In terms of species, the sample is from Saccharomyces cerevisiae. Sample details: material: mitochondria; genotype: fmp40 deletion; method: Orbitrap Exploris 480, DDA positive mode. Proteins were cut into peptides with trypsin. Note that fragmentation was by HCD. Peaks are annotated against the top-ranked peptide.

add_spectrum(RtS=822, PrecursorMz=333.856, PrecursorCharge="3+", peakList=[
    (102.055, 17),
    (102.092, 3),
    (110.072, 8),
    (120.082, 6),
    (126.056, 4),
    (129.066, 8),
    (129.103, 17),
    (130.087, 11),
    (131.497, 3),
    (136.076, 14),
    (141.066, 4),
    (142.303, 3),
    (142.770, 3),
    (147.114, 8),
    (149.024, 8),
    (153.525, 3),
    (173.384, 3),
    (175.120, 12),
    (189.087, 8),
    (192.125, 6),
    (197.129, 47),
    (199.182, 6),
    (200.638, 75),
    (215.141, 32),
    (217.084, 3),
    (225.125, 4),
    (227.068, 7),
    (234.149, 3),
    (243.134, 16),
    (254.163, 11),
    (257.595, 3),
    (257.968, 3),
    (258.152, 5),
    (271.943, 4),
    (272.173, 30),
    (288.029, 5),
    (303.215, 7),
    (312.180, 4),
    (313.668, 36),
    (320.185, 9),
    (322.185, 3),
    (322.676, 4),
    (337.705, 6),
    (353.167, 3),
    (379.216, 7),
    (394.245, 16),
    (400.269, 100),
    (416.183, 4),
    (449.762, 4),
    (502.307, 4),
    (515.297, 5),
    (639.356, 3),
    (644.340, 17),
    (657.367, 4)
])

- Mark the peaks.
  y3 400.269, y3++ 200.638, y5-H2O++ 313.668, a2 215.141, y5 644.340, a1 102.055, y1-H2O 129.103, b2 243.134, internal PR 254.163, y1-NH3 130.087, y1 147.114, y2 303.215, y6++ 379.216, y3-NH3++ 192.125, y4++ 258.152, y4 515.297, b2-H2O 225.125, y5++ 322.676

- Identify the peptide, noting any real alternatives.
  ELIEDPRK
Confidence: 0.99
Next best: none

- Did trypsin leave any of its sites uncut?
  Missed sites: 1, after R7.

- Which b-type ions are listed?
  b2.

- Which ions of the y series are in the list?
  y1, y2, y3, y4, y5 and y6.

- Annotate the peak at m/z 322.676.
  The peak at m/z 322.676 is the ion y5++, which here means the last 5 residues (EDPRK), charge 2+.